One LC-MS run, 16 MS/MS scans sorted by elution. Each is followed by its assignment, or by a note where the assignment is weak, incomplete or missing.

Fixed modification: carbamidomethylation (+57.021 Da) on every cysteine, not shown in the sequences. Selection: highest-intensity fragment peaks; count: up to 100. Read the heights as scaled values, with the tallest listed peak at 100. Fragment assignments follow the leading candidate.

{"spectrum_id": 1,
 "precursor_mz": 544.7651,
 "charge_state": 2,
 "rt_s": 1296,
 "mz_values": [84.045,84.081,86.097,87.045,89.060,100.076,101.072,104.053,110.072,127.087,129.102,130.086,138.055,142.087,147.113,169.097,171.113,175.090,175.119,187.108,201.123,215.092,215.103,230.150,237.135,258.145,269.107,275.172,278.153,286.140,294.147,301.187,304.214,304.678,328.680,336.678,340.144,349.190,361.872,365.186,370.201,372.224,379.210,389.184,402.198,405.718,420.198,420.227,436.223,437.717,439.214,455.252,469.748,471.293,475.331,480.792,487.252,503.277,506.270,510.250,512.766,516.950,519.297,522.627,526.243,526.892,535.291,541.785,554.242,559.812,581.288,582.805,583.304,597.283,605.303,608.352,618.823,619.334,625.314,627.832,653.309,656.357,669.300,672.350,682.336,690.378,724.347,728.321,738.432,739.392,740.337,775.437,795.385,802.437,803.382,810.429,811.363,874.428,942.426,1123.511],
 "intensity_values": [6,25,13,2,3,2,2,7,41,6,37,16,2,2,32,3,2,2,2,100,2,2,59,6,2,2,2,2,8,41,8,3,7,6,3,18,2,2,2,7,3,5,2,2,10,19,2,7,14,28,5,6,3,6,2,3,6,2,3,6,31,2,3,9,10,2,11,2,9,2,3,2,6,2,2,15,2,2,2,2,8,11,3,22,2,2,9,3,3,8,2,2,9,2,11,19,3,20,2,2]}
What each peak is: y(1) at 147.11, y(2) at 294.15, y(3) at 365.19, y(4) at 436.22, y(5) at 535.29, y(6) at 672.35, y(6)(2+) at 336.68, y(7)(2+) at 402.20, y(8) at 874.43, y(8)(2+) at 437.72, y(9)(2+) at 487.25, b(2) at 215.10, b(3) at 286.14, b(5) at 554.24, b(6) at 653.31, b(7) at 724.35, b(8) at 795.39, b(9) at 942.43, y(1)-H2O at 129.10, y(1)-NH3 at 130.09, y(2)-CH4SO at 230.15, y(3)-CH4SO at 301.19, y(4)-CH4SO at 372.22, y(5)-CH4SO at 471.29, y(6)-CH4SO at 608.35, y(6)-CH4SO(2+) at 304.68, y(7)-CH4SO at 739.39, y(7)-CH4SO(2+) at 370.20, y(8)-CH4SO at 810.43, y(8)-CH4SO(2+) at 405.72, y(9)-CH4SO(2+) at 455.25, a(2) at 187.11, a(3) at 258.15, a(5) at 526.24, a(6) at 625.31, prec-CH4SO(2+) at 512.77, int. VA at 171.11, int. HV at 237.14, int. MH at 269.11, int. AMH at 340.14, int. HVAA at 379.21, int. VAAM(+15.99) at 389.18, int. VAMH at 439.21, K-NH3 immonium at 84.08, M immonium at 104.05, H immonium at 110.07
Match: DVAMHVAAM(+15.99)K, 0.90
Elemental formula: C45H77N13O14S2

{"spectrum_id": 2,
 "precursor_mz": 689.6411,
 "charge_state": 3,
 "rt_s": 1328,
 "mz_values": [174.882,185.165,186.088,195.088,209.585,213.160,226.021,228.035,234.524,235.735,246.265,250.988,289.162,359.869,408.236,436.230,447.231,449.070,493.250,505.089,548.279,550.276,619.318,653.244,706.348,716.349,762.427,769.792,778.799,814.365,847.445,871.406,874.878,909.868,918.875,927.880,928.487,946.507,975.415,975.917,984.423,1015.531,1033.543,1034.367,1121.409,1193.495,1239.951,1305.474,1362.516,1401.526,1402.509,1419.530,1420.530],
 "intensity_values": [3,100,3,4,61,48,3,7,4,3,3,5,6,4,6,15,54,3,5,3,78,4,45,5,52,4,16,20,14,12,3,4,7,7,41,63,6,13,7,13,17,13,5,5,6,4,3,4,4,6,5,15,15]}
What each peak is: -
Match: no peptide assigned

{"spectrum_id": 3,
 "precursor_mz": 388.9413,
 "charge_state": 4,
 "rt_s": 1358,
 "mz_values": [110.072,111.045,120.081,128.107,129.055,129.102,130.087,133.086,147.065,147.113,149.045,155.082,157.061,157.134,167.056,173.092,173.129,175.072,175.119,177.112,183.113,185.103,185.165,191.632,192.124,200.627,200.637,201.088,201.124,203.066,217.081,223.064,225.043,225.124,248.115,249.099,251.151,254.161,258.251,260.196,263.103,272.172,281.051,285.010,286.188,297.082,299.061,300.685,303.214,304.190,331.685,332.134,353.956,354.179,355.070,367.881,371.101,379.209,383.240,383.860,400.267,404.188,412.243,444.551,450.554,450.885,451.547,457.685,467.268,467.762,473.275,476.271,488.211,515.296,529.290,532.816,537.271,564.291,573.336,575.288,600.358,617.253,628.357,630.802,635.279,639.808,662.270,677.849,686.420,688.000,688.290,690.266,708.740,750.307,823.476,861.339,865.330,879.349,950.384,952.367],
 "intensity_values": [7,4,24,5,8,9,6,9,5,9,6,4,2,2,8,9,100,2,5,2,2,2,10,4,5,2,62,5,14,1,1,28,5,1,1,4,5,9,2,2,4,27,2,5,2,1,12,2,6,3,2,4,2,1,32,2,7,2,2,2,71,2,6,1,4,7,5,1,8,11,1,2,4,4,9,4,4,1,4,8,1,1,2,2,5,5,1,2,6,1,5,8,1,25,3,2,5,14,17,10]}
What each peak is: -
Match: no reliable match

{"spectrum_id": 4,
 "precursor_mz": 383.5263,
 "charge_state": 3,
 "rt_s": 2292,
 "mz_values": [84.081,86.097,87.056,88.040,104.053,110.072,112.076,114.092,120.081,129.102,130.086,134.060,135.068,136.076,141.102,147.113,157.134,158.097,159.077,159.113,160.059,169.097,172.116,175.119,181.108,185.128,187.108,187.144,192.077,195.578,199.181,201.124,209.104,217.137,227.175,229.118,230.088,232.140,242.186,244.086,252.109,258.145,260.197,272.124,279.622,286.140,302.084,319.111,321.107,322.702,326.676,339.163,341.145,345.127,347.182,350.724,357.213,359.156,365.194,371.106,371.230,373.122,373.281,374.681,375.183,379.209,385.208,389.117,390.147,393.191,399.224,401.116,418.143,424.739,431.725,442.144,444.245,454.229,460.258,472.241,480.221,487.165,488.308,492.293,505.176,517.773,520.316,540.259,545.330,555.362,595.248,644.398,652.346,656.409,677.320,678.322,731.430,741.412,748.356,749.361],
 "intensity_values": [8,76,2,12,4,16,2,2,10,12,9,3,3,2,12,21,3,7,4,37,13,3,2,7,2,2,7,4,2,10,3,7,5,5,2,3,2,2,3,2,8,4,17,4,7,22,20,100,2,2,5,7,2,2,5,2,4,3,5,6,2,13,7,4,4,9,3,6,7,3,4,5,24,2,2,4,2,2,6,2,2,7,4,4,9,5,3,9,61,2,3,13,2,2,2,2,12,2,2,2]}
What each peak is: -
Match: not identified

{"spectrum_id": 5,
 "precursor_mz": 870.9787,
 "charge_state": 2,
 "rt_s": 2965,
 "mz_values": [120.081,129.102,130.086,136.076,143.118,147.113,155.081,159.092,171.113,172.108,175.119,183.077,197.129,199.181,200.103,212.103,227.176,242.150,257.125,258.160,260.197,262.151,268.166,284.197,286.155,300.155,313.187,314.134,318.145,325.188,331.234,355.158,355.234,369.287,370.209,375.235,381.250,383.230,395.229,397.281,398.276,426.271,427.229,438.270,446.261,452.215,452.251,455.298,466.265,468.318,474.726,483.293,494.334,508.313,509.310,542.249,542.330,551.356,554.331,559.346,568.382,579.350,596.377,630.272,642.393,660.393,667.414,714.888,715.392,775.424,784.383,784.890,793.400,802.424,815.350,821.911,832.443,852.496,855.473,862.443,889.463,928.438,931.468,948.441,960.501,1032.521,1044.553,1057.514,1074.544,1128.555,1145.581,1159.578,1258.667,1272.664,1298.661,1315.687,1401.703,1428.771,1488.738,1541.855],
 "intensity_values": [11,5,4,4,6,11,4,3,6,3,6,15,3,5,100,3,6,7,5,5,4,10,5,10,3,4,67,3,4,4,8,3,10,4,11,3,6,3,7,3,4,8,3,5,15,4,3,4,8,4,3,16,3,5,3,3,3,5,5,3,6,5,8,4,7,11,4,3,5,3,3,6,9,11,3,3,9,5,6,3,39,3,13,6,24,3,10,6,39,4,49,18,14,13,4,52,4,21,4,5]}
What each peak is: -
Match: unknown

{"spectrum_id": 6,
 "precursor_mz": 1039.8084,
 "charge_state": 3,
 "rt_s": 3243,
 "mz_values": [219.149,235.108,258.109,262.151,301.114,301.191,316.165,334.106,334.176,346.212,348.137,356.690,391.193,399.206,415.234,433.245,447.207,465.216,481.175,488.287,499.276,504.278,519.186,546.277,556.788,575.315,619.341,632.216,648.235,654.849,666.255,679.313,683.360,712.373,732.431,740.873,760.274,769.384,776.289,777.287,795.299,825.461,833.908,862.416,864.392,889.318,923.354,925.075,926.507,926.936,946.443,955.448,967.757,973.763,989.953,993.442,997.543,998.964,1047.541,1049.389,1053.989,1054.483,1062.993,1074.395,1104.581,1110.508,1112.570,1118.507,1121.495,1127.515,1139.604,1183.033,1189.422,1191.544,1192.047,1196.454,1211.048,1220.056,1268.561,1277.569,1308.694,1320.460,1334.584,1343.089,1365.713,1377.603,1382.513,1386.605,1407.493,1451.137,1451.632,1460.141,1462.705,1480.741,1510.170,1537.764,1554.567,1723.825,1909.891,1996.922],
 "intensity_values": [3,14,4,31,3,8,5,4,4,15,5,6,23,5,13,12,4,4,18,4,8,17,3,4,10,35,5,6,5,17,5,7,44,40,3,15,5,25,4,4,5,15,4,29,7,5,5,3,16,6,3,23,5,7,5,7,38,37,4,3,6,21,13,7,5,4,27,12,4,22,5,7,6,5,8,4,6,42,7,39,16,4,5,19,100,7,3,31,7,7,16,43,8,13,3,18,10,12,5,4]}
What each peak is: -
Match: no confident match

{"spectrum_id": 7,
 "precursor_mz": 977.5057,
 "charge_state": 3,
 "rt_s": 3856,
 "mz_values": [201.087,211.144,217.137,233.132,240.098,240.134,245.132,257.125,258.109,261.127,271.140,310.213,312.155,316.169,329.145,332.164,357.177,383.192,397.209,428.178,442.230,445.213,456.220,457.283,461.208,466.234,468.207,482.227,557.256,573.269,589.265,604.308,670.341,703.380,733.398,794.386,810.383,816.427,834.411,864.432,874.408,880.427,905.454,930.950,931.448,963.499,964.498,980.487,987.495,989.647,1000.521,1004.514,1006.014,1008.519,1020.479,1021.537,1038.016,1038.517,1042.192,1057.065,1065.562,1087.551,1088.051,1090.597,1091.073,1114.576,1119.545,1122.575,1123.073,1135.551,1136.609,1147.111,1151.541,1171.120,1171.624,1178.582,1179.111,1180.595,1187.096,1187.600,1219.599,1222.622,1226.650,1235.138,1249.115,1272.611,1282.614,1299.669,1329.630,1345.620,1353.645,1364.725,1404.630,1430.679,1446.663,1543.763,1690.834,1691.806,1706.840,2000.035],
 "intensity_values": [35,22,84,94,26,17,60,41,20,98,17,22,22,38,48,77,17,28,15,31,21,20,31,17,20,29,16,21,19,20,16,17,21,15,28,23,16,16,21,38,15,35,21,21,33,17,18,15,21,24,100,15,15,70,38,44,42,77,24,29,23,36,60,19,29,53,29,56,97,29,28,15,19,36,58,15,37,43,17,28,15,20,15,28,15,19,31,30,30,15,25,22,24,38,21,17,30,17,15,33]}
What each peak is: -
Match: not identified

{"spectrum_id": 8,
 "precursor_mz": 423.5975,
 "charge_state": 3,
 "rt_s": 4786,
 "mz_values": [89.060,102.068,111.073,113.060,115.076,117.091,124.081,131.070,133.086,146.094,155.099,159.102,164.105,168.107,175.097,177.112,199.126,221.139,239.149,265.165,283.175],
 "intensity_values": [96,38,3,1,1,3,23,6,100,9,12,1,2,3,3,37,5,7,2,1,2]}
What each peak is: -
Match: unknown

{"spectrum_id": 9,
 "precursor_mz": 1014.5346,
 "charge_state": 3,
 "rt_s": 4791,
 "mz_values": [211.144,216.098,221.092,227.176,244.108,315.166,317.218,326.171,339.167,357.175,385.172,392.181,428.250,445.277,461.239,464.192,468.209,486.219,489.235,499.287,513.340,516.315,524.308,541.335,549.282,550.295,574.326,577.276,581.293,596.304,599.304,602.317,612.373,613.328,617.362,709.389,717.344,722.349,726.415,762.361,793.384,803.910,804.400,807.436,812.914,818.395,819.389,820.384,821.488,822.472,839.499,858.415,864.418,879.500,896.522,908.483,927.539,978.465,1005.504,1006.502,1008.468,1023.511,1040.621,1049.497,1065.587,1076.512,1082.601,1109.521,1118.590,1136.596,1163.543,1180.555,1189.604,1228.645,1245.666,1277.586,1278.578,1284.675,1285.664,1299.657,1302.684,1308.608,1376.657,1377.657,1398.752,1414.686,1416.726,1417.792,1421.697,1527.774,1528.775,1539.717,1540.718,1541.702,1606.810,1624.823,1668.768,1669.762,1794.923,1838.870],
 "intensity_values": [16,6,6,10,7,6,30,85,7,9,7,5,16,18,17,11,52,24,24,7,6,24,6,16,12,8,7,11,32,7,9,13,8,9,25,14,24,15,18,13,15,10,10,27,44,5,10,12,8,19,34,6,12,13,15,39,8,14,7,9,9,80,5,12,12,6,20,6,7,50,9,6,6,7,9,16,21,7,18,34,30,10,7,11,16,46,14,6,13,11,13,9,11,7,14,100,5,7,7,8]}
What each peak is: -
Match: no confident match

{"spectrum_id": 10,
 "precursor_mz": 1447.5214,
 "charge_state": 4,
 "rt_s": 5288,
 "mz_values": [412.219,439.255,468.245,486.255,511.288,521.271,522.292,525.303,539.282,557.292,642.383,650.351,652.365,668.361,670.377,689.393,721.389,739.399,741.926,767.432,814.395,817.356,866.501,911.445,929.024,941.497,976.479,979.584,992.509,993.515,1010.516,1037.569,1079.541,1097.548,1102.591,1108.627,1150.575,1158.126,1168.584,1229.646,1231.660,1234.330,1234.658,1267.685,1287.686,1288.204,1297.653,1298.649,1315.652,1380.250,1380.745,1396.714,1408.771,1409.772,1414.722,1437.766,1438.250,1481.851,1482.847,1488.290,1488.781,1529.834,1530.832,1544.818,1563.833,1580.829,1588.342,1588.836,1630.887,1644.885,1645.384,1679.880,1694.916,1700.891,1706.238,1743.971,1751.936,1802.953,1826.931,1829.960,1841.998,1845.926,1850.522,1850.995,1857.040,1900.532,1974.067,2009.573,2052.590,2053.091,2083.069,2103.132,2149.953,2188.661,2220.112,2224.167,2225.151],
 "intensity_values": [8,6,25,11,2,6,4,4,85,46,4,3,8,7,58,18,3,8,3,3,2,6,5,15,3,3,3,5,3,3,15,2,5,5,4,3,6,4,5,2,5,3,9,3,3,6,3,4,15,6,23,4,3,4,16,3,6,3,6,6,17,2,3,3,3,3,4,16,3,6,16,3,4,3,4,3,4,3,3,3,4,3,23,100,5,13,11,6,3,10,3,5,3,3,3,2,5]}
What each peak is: -
Match: no confident match

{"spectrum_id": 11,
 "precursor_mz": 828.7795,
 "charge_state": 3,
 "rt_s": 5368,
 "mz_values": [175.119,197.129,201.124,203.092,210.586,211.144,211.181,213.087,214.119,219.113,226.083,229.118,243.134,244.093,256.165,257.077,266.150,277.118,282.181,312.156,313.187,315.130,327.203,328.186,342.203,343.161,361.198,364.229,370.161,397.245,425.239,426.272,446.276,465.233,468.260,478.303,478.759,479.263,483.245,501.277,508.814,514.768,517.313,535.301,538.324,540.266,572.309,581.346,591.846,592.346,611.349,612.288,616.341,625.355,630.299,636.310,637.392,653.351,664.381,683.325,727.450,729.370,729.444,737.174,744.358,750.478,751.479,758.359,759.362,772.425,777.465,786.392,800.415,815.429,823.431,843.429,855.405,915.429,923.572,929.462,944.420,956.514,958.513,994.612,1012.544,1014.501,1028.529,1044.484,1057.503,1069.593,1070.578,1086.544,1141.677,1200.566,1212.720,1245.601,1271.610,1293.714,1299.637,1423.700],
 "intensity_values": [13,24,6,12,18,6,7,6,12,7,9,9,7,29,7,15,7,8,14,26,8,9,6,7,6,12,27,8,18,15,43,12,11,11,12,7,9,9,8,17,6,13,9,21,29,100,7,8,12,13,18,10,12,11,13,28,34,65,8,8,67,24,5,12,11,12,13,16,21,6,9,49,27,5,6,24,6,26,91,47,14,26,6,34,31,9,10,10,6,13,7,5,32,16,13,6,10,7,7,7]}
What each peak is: -
Match: no confident match

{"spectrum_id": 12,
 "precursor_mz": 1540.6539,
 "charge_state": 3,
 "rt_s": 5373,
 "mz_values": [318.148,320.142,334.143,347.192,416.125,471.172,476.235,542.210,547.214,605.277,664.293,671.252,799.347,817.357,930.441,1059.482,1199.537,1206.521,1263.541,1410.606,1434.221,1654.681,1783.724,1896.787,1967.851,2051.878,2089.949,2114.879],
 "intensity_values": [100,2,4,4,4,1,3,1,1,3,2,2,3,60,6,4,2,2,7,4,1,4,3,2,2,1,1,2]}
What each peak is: -
Match: not identified

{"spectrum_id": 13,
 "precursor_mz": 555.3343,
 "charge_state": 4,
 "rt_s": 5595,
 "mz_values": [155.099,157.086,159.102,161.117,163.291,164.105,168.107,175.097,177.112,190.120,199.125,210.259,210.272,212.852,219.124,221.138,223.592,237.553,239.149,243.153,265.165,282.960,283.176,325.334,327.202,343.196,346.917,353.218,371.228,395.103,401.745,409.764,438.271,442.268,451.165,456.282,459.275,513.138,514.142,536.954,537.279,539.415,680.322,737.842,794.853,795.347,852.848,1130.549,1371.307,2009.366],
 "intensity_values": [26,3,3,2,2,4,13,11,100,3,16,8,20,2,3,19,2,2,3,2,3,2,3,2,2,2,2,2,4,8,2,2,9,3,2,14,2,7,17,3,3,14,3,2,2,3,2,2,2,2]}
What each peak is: -
Match: none found

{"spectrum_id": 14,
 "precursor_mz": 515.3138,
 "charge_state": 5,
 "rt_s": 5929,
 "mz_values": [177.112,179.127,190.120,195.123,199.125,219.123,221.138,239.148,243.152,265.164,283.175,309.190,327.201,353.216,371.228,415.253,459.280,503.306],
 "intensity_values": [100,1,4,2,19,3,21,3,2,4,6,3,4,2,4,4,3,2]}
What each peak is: -
Match: unassigned

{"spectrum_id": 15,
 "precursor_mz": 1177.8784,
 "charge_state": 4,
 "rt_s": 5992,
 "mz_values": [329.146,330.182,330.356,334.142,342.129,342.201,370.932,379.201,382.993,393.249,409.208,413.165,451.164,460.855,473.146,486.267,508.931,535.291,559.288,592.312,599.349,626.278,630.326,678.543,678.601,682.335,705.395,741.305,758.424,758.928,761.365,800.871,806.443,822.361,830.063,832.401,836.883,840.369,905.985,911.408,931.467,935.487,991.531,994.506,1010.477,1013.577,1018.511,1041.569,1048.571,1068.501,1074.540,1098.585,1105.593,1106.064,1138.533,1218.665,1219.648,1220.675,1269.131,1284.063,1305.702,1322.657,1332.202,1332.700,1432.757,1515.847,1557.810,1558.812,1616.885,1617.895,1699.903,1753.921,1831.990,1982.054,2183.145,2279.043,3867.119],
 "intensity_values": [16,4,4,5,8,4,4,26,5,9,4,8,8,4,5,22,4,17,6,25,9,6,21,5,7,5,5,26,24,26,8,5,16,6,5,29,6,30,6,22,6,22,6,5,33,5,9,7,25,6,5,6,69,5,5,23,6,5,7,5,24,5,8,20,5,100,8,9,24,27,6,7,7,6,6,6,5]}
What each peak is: -
Match: unassigned

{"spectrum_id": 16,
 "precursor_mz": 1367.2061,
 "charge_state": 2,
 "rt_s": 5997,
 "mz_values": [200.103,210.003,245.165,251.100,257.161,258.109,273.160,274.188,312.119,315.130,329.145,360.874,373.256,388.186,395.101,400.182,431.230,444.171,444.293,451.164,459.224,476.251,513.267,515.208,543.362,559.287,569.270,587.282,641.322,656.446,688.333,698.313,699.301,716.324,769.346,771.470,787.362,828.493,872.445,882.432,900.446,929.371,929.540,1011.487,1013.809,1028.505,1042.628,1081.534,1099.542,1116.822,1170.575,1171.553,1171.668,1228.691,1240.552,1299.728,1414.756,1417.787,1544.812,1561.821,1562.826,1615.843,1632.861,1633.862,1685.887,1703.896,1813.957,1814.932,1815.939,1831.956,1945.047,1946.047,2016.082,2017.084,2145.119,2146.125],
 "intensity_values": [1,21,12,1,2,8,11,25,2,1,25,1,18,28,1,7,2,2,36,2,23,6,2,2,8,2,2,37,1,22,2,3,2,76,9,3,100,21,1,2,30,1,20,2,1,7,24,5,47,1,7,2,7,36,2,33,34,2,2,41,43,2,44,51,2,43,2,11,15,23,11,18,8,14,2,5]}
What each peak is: -
Match: none found

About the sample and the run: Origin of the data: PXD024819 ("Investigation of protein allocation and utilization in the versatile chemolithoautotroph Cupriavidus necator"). The sample was prepared from Cupriavidus necator H16. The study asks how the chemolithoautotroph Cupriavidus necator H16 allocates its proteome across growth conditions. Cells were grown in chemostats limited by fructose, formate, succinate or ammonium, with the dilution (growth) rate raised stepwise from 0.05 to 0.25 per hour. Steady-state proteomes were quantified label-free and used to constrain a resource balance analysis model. Conditions of this sample: strain: H16 (DSM 428); genome: GCA_000009285.2; material: whole cells; setting: chemostat steady state; medium: minimal medium, ammonium limitation (fructose carbon source); dilution rate: 0.25 per hour. Proteolytic enzyme: trypsin. Instrument: Q Exactive HF; fragmentation: HCD.